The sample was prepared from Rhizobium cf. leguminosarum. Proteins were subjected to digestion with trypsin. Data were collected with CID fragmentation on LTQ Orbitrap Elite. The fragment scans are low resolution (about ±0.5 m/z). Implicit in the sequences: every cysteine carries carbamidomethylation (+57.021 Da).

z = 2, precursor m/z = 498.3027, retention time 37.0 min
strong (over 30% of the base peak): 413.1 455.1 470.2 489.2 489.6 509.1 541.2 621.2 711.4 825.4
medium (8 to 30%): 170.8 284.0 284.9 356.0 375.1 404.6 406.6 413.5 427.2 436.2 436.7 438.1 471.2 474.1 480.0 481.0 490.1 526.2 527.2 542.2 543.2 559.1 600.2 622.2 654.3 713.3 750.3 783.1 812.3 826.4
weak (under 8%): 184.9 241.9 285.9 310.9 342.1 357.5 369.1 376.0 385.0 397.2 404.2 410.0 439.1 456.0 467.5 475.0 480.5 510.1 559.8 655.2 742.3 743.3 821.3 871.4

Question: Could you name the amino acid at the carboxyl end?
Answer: R (arginine).

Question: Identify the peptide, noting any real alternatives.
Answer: AVNGLAPVVR (99%)

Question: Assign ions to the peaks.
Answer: b3 284.9; b4 342.1; y8²⁺ 413.1; a5 427.2; b5-NH3 438.1; b5-NH3 isotope 439.1; b5 455.1; b5 isotope 456.0; y4 470.2; y4 isotope 471.2; precursor-H2O²⁺ 489.6; b6-NH3 509.1; b6-NH3 isotope 510.1; b6 526.2; y5 541.2; y5 isotope 542.2; y6 654.3; y6 isotope 655.2; y7 711.4; b9 821.3; y8 825.4; y8 isotope 826.4